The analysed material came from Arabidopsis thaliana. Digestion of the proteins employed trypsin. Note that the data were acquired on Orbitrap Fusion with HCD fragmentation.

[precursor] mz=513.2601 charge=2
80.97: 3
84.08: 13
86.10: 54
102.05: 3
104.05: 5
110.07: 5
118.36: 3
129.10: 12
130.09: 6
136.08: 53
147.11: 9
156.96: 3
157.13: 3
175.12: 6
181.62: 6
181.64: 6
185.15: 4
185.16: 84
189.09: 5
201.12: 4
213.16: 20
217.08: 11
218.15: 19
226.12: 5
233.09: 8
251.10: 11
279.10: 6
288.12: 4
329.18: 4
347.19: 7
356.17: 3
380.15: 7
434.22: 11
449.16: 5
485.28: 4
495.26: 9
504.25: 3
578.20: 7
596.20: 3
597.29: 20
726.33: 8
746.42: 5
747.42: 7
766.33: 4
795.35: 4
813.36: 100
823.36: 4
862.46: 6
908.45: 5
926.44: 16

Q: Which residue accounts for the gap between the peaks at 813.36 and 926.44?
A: Observed 113.08, residue mass 113.08, matched to leucine or isoleucine (L/I).

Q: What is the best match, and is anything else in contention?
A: VLSEYSEAK, probability 0.99

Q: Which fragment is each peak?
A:
813.36  y7+
185.16  a2+
86.10  L/I immonium
136.08  Y immonium
213.16  b2+
597.29  y5+
218.15  y2+
926.44  y8+
84.08  K-NH3 immonium
129.10  y1-H2O+
434.22  y4+
251.10  internal-YS
217.08  internal-SE
147.11  y1+
233.09  internal-YS-H2O
726.33  y6+
380.15  internal-SEY
347.19  y3+
130.09  y1-NH3+
189.09  internal-SE-CO
201.12  y2-NH3+
329.18  y3-H2O+
288.12  internal-SEA
795.35  y7-H2O+
102.05  E immonium